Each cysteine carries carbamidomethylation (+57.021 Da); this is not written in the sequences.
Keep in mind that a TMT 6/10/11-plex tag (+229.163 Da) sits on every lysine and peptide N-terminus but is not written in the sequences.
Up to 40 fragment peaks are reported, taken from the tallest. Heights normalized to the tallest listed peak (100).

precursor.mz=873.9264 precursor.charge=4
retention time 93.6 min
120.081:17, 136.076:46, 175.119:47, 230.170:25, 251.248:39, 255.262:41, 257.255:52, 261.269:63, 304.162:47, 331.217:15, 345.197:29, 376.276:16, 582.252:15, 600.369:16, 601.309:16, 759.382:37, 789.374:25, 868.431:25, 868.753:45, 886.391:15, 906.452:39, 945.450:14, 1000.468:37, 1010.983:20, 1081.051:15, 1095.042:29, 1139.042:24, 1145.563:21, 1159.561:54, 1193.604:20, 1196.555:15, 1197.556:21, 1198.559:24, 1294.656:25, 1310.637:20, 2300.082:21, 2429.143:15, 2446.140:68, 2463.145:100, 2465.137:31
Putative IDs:
  TPQ(deam)N(deam)SADCTYNLSSTLTLTSTQYNSHK - high
Mods: deamidation on Q3 and deamidation on N4 | Molecular formula: C142[13C]8H236N36[15N]2O55S | Theoretical neutral mass: 3491.6768 Da | Share of listed intensity explained: 19% | Bonds covered: 7 of 26
Ions assigned:
120.081:17 [n/a], 136.076:46 [imm(Y)], 175.119:47 [n/a], 230.170:25 [cleaved tag], 251.248:39 [n/a], 255.262:41 [n/a], 257.255:52 [n/a], 261.269:63 [n/a], 304.162:47 [n/a], 331.217:15 [b1], 345.197:29 [n/a], 376.276:16 [y1], 582.252:15 [n/a], 600.369:16 [y3], 601.309:16 [n/a], 759.382:37 [b5], 789.374:25 [n/a], 868.431:25 [n/a], 868.753:45 [n/a], 886.391:15 [n/a], 906.452:39 [n/a], 945.450:14 [b7], 1000.468:37 [n/a], 1010.983:20 [n/a], 1081.051:15 [n/a], 1095.042:29 [n/a], 1139.042:24 [n/a], 1145.563:21 [n/a], 1159.561:54 [n/a], 1193.604:20 [y8], 1196.555:15 [n/a], 1197.556:21 [n/a], 1198.559:24 [n/a], 1294.656:25 [y9], 1310.637:20 [n/a], 2300.082:21 [b19], 2429.143:15 [n/a], 2446.140:68 [n/a], 2463.145:100 [n/a], 2465.137:31 [n/a]

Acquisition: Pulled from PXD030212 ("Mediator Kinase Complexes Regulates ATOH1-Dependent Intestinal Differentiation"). The sample was prepared from Mus musculus. Sample details: material: small intestinal organoids. The protease used was trypsin. Instrument | Orbitrap Exploris 480.